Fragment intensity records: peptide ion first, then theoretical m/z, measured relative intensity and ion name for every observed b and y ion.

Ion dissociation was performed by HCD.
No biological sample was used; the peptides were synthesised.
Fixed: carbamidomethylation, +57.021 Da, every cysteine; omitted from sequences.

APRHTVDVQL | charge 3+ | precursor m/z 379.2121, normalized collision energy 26
mz = 132.102 | int = 18 | ann = y1; mz = 282.156 | int = 2 | ann = b5^2; mz = 325.198 | int = 1 | ann = b3; mz = 331.690 | int = 5 | ann = b6^2;
mz = 389.204 | int = 100 | ann = b7^2; mz = 438.738 | int = 40 | ann = b8^2; mz = 462.257 | int = 3 | ann = b4; mz = 502.767 | int = 7 | ann = b9^2;
mz = 563.305 | int = 3 | ann = b5; mz = 662.373 | int = 6 | ann = b6; mz = 777.400 | int = 25 | ann = b7; mz = 876.469 | int = 8 | ann = b8

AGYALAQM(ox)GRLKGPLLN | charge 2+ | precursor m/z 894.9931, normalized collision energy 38
mz = 129.066 | int = 1 | ann = b2; mz = 133.061 | int = 8 | ann = y1; mz = 246.145 | int = 9 | ann = y2; mz = 292.129 | int = 100 | ann = b3;
mz = 363.166 | int = 55 | ann = b4; mz = 456.282 | int = 6 | ann = y4; mz = 476.250 | int = 12 | ann = b5; mz = 513.303 | int = 5 | ann = y5;
mz = 547.287 | int = 8 | ann = b6; mz = 641.398 | int = 5 | ann = y6; mz = 667.356 | int = 2 | ann = b13^2; mz = 675.346 | int = 1 | ann = b7;
mz = 713.914 | int = 1 | ann = y13^2; mz = 749.432 | int = 1 | ann = y14^2; mz = 967.605 | int = 11 | ann = y9; mz = 1035.504 | int = 2 | ann = b10;
mz = 1114.640 | int = 3 | ann = y10; mz = 1242.699 | int = 4 | ann = y11; mz = 1276.683 | int = 2 | ann = b12; mz = 1313.736 | int = 5 | ann = y12;
mz = 1333.704 | int = 2 | ann = b13

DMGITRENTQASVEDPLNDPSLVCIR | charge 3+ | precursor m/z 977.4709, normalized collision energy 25
mz = 175.119 | int = 10 | ann = y1; mz = 247.075 | int = 5 | ann = b2; mz = 288.203 | int = 6 | ann = y2; mz = 304.096 | int = 11 | ann = b3;
mz = 417.180 | int = 5 | ann = b4; mz = 422.739 | int = 16 | ann = y7^2; mz = 448.234 | int = 40 | ann = y3; mz = 480.253 | int = 1 | ann = y8^2;
mz = 509.735 | int = 1 | ann = b9^2; mz = 537.274 | int = 1 | ann = y9^2; mz = 547.302 | int = 15 | ann = y4; mz = 573.764 | int = 8 | ann = b10^2;
mz = 609.283 | int = 14 | ann = b11^2; mz = 642.342 | int = 76 | ann = y11^2; mz = 652.799 | int = 12 | ann = b12^2; mz = 660.386 | int = 5 | ann = y5;
mz = 674.329 | int = 4 | ann = b6; mz = 699.856 | int = 13 | ann = y12^2; mz = 702.333 | int = 3 | ann = b13^2; mz = 747.418 | int = 6 | ann = y6;
mz = 764.377 | int = 2 | ann = y13^2; mz = 766.854 | int = 4 | ann = b14^2; mz = 803.372 | int = 4 | ann = b7; mz = 813.911 | int = 3 | ann = y14^2;
mz = 824.368 | int = 7 | ann = b15^2; mz = 844.471 | int = 100 | ann = y7; mz = 857.427 | int = 3 | ann = y15^2; mz = 872.894 | int = 6 | ann = b16^2;
mz = 892.946 | int = 1 | ann = y16^2; mz = 917.415 | int = 7 | ann = b8; mz = 929.436 | int = 3 | ann = b17^2; mz = 959.498 | int = 30 | ann = y8;
mz = 986.457 | int = 1 | ann = b18^2; mz = 1018.462 | int = 9 | ann = b9; mz = 1043.971 | int = 4 | ann = b19^2; mz = 1073.541 | int = 30 | ann = y9;
mz = 1146.521 | int = 17 | ann = b10; mz = 1186.625 | int = 8 | ann = y10; mz = 1217.558 | int = 22 | ann = b11; mz = 1257.616 | int = 3 | ann = y22^2;
mz = 1283.678 | int = 44 | ann = y11; mz = 1304.590 | int = 12 | ann = b12; mz = 1398.705 | int = 15 | ann = y12; mz = 1403.658 | int = 12 | ann = b13;
mz = 1527.747 | int = 13 | ann = y13; mz = 1532.701 | int = 14 | ann = b14; mz = 1626.816 | int = 2 | ann = y14; mz = 1647.728 | int = 25 | ann = b15;
mz = 1713.848 | int = 1 | ann = y15